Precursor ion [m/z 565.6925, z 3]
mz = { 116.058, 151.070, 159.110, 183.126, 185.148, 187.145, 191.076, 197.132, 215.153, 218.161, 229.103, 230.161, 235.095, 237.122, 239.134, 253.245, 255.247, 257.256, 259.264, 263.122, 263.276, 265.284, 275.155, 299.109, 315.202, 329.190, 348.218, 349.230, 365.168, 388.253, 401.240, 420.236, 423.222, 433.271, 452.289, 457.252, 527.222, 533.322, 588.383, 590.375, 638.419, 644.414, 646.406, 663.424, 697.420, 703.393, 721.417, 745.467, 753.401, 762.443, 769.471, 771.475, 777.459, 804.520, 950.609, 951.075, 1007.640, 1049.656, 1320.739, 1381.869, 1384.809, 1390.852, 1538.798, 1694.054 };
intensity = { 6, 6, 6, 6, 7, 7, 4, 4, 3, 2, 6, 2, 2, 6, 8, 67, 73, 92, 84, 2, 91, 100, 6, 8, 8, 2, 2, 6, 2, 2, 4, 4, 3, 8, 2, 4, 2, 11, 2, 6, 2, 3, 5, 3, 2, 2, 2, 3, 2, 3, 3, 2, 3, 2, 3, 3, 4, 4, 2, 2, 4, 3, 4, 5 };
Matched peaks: y5 (950.609); y6 +V (1049.656); y7^3 +I (388.253); y8^2 +L (638.419); b1 +[TMTpro]-D (420.236); b2 +L (533.322); b3 +I (646.406); b4 +V (745.467); y4-17 (804.520)
ID: [TMTpro]-DLIVETLK[TMTpro]R
Probability correct: 90%
PTMs: a TMTpro tag on the N-terminus and a TMTpro tag on K8 | Calculated monoisotopic mass: 1694.0588 Da | Intensity explained: 5% | Bonds covered: 4 of 8 | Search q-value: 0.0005 | Source protein: ATP-dependent RNA helicase DHX29 (DHX29, A0A061IH80) | Position in protein: 578-586 | Precursor neutral mass: 1694.056 Da | Residues whose order the peaks leave open: E5-R9

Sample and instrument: Material from Cricetulus griseus was analysed. Sample conditions: run type: fraction series; strain: CHO-K1 GS; material: cells; extract: tryptic peptides, high pH reversed-phase fraction; fraction: fraction 3. Digestion of the proteins employed trypsin. Spectra from timsTOF Pro.